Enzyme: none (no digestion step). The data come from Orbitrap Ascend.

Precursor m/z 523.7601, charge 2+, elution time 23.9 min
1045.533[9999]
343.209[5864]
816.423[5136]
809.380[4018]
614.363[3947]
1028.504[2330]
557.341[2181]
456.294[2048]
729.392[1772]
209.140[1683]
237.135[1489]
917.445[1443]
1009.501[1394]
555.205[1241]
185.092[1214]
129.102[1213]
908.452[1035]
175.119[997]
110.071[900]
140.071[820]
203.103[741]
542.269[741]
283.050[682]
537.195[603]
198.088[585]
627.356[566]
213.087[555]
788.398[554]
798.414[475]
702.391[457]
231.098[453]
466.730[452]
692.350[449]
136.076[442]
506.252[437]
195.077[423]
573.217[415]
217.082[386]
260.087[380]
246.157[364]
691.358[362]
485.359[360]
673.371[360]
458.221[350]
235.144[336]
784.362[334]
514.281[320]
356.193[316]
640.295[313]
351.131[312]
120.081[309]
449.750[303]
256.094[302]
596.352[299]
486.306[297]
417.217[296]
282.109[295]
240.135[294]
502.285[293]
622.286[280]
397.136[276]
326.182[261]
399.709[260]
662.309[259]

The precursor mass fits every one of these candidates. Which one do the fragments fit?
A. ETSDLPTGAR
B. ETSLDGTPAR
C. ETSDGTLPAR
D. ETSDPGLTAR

Answer C: ETSDGTLPAR.

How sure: near certain
What each peak is: 175.119 y1, 203.103 a2, 213.087 b2-H2O, 231.098 b2, 246.157 y2, 260.087 internal SDG, 326.182 y3-NH3, 343.209 y3, 356.193 y7-H2O++, 399.709 y8-H2O++, 456.294 y4, 557.341 y5, 573.217 b6-H2O, 596.352 y6-H2O, 614.363 y6, 729.392 y7, 798.414 y8-H2O, 816.423 y8